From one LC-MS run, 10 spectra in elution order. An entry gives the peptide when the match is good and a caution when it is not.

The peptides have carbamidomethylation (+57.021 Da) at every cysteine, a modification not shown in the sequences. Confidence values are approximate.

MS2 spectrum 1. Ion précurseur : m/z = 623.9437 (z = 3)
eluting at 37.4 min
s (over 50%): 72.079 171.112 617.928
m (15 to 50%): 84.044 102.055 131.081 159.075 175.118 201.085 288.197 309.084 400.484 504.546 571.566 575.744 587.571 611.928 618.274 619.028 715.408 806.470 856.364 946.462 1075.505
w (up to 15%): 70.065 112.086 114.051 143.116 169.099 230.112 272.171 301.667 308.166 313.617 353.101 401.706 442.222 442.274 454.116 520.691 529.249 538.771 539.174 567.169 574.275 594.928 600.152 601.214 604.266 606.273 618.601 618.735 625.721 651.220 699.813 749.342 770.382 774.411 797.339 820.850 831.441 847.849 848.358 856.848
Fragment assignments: 175.118: y1+ +R, 272.171: y2+ +P, 301.667: y5++ +SSR, 401.706: y7++ +AE, 820.850: y15++, 856.364: y16++ +A, 594.928: y17+++ +A, 159.075: b2+ +SA, 230.112: b3+ +A, 539.174: b6+ +E(+37.96)AA, 847.849: y16-NH3++, 131.081: a2+, 617.928: parent-H2O+++, 70.065: Imm-P, 84.044: Imm-E-H2O, 102.055: Imm-E, 112.086: Imm-R-NH3, 848.358: y16-NH3++ M+1
Ranked matches:
- SAAEAAEAAEEAESSRPR with a potassium ion in place of a proton (+37.956 Da) (unlocalised) (uncertain)

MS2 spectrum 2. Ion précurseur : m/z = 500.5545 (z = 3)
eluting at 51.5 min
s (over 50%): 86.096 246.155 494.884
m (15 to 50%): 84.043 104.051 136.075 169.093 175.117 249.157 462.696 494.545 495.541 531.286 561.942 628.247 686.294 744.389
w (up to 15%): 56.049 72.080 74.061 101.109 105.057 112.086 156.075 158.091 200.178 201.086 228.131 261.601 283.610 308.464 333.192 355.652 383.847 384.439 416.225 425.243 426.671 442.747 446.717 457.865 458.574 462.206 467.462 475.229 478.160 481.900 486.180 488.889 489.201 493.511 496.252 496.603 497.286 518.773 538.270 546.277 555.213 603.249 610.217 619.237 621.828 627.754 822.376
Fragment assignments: none
Ranked matches: no peptide assigned

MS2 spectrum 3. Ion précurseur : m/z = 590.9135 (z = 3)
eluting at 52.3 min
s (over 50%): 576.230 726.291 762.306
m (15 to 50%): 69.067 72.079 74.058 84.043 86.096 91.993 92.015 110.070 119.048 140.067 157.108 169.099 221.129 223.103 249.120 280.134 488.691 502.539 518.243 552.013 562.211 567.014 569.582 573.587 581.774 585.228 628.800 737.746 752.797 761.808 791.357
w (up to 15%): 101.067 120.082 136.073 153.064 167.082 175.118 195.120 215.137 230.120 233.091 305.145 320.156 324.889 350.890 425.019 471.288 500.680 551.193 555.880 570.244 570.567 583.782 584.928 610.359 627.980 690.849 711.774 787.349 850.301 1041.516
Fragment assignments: none
Ranked matches: not identified

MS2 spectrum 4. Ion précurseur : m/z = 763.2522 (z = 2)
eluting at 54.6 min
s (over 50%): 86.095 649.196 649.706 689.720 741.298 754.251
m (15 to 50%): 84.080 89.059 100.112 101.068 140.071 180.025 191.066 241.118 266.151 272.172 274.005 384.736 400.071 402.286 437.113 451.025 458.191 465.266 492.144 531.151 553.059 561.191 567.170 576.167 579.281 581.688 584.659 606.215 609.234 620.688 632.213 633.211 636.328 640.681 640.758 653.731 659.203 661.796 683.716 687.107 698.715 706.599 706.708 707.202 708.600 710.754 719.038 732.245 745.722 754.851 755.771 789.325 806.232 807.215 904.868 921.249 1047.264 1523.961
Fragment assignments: 921.249: y7+, 458.191: b5+, 754.251: parent-H2O++, 86.095: Imm-L/I
Ranked matches:
- IDGGDFDDQFDDE and a calcium ion in place of two protons (+37.947 Da), position not fixed by the fragments (uncertain)

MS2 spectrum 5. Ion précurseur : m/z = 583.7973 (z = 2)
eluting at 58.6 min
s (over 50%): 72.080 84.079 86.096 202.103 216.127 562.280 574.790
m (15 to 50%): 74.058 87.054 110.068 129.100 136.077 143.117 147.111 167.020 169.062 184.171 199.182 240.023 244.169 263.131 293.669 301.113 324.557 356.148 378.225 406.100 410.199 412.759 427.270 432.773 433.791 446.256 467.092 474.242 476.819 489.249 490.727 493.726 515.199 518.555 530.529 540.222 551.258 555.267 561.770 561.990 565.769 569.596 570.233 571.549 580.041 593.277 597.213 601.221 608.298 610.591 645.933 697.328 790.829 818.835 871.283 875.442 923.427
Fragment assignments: none
Ranked matches: none found

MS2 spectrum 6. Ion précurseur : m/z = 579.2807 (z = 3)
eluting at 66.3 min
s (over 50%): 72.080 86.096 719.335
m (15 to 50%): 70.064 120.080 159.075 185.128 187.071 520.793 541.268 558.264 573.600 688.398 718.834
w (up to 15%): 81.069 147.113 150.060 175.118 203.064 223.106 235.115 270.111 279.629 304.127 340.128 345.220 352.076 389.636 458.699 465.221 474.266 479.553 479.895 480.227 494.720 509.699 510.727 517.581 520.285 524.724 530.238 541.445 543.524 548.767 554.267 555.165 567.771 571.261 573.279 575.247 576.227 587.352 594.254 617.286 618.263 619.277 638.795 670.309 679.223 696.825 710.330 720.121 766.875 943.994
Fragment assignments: 175.118: y1+ +R, 345.220: y3+ +VA, 474.266: y4+ +E, 587.352: y5+ +L, 688.398: y6+ +T, 670.309: y11++, 718.834: y12++ +P, 187.071: b2+ +DA, 679.223: b6+, 520.285: y9-H2O++, 520.793: y9-NH3++, 710.330: y12-NH3++, 766.875: y13-NH3++, 159.075: a2+, 573.279: parent-H2O+++, 573.600: parent-NH3+++, 185.128: AL internal, 70.064: Imm-P, 72.080: Imm-V, 86.096: Imm-L/I, 719.335: y12++ M+1
Ranked matches:
- DALPEDQQLTLEVAR with a potassium ion in place of a proton (+37.956 Da) (unlocalised) (probable)
Taxon: Haloferax mediterranei

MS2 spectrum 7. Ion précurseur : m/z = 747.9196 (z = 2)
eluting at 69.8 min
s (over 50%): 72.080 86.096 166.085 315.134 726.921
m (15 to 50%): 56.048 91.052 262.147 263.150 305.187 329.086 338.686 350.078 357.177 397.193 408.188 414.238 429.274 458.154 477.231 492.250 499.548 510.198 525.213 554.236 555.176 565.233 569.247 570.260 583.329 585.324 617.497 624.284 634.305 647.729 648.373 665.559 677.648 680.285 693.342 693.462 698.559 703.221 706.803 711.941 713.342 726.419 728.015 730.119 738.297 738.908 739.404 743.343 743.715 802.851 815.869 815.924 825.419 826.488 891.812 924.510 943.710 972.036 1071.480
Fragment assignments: none
Ranked matches: no peptide assigned

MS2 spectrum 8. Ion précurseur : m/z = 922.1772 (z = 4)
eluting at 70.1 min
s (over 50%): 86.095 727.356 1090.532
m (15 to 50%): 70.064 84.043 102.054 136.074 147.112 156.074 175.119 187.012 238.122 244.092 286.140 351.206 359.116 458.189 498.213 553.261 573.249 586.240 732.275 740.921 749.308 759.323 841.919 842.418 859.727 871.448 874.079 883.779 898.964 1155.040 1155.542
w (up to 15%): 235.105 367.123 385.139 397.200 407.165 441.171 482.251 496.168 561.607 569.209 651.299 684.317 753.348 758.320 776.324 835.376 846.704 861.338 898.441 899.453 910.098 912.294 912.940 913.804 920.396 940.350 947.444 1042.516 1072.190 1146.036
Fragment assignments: 175.119: y1+ +R, 841.919: y14++, 561.607: y14+++, 1090.532: y19++, 727.356: y19+++, 1155.040: y20++ +E, 244.092: b2+ +NE, 359.116: b3+ +D, 458.189: b4+ +V, 586.240: b6+ +GA, 749.308: b7+ +Y, 1146.036: y20-H2O++, 569.209: b6-NH3+, 732.275: b7-NH3+, 235.105: AY internal, 286.140: N(+0.98)GL internal, 70.064: Imm-P, 84.043: Imm-E-H2O, 86.095: Imm-L/I, 102.054: Imm-E, 136.074: Imm-Y, 842.418: y14++ M+1, 1155.542: y20++ M+1
Ranked matches:
- NEDVGAYVDEN(+0.98)GLEPGDDIPISELSEHNQHHVR (uncertain)
- NEDVGAYVDENGLEPGDDIPISELSEHNQHHVR as its M+1 isotope (uncertain)
Taxon: Haloferax mediterranei

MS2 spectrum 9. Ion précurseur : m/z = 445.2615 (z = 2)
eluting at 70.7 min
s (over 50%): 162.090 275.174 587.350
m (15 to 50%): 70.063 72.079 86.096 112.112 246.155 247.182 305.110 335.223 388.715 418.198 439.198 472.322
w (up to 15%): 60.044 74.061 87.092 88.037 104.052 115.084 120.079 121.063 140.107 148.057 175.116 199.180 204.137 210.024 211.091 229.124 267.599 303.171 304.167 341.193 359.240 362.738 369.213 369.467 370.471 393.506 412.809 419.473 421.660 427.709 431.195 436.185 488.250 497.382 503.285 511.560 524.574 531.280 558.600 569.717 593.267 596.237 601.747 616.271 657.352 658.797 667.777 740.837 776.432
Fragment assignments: 175.116: y1+ +R, 246.155: y2+ +A, 359.240: y3+ +I, 472.322: y4+ +L, 587.350: y5+ +D, 140.107: b1+ +(+26.02)-L, 303.171: b2+ +Y, 418.198: b3+ +D, 531.280: b4+ +L, 112.112: a1+, 275.174: a2+, 503.285: a4+, 86.096: Imm-L/I
Ranked matches:
- (+26.02)-LYDLIAR (favoured)

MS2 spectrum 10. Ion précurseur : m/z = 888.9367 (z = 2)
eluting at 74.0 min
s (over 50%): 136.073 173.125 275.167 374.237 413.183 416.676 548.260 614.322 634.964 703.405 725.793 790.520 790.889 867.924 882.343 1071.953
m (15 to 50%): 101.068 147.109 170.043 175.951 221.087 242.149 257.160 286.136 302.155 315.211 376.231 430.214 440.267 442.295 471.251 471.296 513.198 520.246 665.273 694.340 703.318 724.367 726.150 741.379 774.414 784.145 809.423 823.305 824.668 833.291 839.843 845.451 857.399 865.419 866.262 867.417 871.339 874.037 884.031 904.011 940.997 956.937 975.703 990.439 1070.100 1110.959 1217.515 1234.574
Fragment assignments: 275.167: y2+ +QK, 374.237: y3+ +V, 1234.574: y10+, 302.155: b3+ +GML, 430.214: b4+ +Q, 614.322: b6+ +LA, 257.160: y2-H2O+, 413.183: b4-NH3+
Ranked matches:
- GMLQLADEMNEK(+43.01)VQK (uncertain)

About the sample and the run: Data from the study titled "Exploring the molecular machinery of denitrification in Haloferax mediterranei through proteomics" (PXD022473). Sample organism: Haloferax mediterranei ATCC 33500. Experimental condition: strain: R-4 (ATCC 33500); material: membrane fraction (detergent micelles); genotype: wild type; treatment: anaerobic with 50 mM nitrate (denitrifying); time: 6 days anaerobic incubation; medium: 20% salt water with 0.5% yeast extract; extract: Triton X-100 solubilised membrane proteins; method: reversed-phase peptide LC, positive ESI QTOF, Auto MS/MS. Digestion enzyme: trypsin. Ions fragmented via CID.